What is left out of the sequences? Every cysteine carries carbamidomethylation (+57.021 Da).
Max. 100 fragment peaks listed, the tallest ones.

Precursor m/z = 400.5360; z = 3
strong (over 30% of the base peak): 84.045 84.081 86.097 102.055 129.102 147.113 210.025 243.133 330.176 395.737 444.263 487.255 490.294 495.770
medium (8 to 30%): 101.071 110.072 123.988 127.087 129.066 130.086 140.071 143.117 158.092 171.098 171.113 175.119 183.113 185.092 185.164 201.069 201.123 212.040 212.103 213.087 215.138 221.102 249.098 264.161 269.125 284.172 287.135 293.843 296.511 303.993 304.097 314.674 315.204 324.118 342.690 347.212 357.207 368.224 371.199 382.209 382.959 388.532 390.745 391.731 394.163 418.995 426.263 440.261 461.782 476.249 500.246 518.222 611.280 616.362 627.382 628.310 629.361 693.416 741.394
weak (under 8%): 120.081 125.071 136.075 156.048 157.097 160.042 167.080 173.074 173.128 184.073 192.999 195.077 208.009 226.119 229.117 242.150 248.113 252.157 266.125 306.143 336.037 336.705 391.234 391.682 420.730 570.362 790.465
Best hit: ETEVLQTDHK
Confidence: near certain, 99%
Monoisotopic mass: 1198.5830 Da | Bond coverage: 6 of 9 | Source protein: Girdin (CCDC88A, Q3V6T2) | Residues: 1260-1269
Interpreted peaks:
86.097: L/I immonium
84.045: E-H2O immonium
129.102: y1-H2O
102.055: a1
84.081: K-NH3 immonium
147.113: y1
500.246: y4
110.072: H immonium
371.199: y6(2+)
101.071: Q immonium
741.394: y6
476.249: y8-H2O(2+)
213.087: b2-H2O
284.172: y2
628.310: y5
611.280: y5-NH3
130.086: y1-NH3
420.730: y7(2+)
306.143: y5-NH3(2+)

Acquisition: The sample material stems from Homo sapiens. Proteolysis was carried out with trypsin. Recorded with HCD fragmentation (instrument: Q Exactive).